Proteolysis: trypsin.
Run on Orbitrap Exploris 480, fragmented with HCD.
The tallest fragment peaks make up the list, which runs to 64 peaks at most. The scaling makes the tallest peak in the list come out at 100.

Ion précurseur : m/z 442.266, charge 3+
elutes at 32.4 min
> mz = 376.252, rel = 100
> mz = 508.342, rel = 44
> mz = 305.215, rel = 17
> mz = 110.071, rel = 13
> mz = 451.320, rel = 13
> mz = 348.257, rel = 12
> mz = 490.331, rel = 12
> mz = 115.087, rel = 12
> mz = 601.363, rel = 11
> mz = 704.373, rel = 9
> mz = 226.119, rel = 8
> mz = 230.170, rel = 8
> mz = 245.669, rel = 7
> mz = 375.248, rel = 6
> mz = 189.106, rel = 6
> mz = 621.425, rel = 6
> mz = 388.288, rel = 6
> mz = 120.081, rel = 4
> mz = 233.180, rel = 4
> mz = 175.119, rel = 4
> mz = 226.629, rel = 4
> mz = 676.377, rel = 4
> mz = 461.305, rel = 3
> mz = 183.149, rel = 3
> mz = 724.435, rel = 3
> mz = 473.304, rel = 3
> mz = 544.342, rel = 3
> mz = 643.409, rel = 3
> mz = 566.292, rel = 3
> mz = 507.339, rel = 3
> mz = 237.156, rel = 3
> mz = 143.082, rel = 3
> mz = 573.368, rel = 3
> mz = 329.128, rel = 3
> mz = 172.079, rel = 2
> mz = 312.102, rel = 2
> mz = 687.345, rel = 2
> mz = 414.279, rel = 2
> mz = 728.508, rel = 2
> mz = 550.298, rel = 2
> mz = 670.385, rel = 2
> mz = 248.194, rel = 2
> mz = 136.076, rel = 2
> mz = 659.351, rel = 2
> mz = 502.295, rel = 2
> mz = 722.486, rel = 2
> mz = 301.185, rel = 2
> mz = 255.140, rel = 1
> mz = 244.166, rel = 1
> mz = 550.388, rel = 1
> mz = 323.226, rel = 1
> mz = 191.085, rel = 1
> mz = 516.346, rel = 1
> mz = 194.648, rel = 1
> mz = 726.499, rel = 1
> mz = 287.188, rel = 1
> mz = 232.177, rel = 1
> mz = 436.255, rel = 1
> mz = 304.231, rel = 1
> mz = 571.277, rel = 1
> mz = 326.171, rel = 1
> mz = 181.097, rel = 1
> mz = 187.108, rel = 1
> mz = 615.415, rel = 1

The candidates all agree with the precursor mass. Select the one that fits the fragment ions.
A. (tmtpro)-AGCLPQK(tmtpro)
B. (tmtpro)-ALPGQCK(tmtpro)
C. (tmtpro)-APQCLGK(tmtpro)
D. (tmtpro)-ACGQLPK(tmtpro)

Option C.

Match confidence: 99%
Assignments:
ion	m/z
internal-PQ	226.119
tag ion	305.215
internal-PQC	329.128
a1	348.257
b1	376.252
y1	451.320
b2	473.304
y2-H2O	490.331
y2	508.342
a3	573.368
b3	601.363
y3	621.425
a4	676.377
b4-NH3	687.345
b4	704.373
y4	724.435